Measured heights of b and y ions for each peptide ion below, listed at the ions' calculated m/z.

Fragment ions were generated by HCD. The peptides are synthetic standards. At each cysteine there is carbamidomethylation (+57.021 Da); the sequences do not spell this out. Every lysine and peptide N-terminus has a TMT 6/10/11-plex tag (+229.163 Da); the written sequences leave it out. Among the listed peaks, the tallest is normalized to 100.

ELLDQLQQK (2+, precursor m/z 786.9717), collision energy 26
359.213 22 b1+
376.276 33 y1+
472.297 22 b2+
504.334 22 y2+
585.381 22 b3+
632.393 22 y3+
700.408 100 b4+
745.477 22 y4+
828.466 22 b5+
873.536 89 y5+
941.551 11 b6+
988.562 22 y6+
1069.609 22 b7+
1101.646 22 y7+
1197.668 11 b8+
1214.731 22 y8+

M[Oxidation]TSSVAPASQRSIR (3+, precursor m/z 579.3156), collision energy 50
175.119 100 y1+
266.172 1 y4++
288.203 11 y2+
330.201 2 y5++
373.717 4 y6++
375.235 24 y3+
377.206 9 b1+
409.236 2 y7++
457.762 22 y8++
478.253 9 b2+
493.281 11 y9++
531.336 4 y4+
542.815 8 y10++
565.285 10 b3+
586.331 8 y11++
629.847 24 y12++
652.317 19 b4+
659.395 32 y5+
680.371 5 y13++
681.356 2 b11++
746.427 2 y6+
751.386 4 b5+
817.464 4 y7+
822.423 2 b6+
914.517 21 y8+
985.554 9 y9+
1084.622 4 y10+

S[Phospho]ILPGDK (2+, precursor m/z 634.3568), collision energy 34
323.192 5 y4++
376.276 60 y1+
397.169 23 b1+
510.253 3 b2+
548.324 6 y3+
623.337 24 b3+
645.377 100 y4+
758.461 17 y5+
871.545 8 y6+
892.438 4 b6+

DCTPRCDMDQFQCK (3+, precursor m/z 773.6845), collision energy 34
345.197 19 b1+
376.276 23 y1+
430.218 7 b5++
505.228 6 b2+
510.234 6 b6++
536.306 26 y2+
567.747 46 b7++
606.275 20 b3+
633.267 3 b8++
664.365 23 y3+
690.781 100 b9++
754.810 12 b10++
811.433 11 y4+
828.344 6 b11++
857.389 7 y11++
892.374 6 b12++
907.913 2 y12++
939.492 28 y5+
972.389 3 b13++
987.928 13 y13++
1054.519 4 y6+
1134.487 4 b7+
1185.559 9 y7+
1380.554 3 b9+

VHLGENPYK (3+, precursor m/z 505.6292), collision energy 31
233.652 7 b2++
290.194 8 b3++
318.705 80 b4++
329.239 11 b1+
375.721 5 y4++
376.276 49 y1+
383.226 33 b5++
440.248 66 b6++
466.298 55 b2+
488.774 10 b7++
539.339 41 y2+
579.382 15 b3+
636.403 100 b4+
750.435 11 y4+
765.446 17 b5+
879.489 29 b6+
936.499 4 y6+

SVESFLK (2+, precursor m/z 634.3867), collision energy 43
317.202 87 b1+
376.276 100 y1+
416.271 46 b2+
489.360 50 y2+
545.313 73 b3+
632.345 62 b4+
636.428 26 y3+
723.460 43 y4+
779.414 47 b5+
852.503 26 y5+
892.498 22 b6+
951.571 13 y6+

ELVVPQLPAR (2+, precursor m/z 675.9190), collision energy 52
175.119 51 y1+
246.156 3 y2+
343.209 21 y3+
359.213 100 b1+
440.274 1 y8++
456.293 5 y4+
472.297 79 b2+
571.365 62 b3+
670.434 23 b4+
681.404 8 y6+
780.473 2 y7+
879.541 1 y8+
992.625 2 y9+

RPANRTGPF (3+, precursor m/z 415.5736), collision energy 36
193.639 47 b1++
263.139 100 y2+
320.160 13 y3+
334.706 20 b4++
386.271 13 b1+
412.756 7 b5++
430.225 20 y8++
577.309 13 y5+
668.404 13 b4+
691.352 27 y6+
762.389 20 y7+
859.442 60 y8+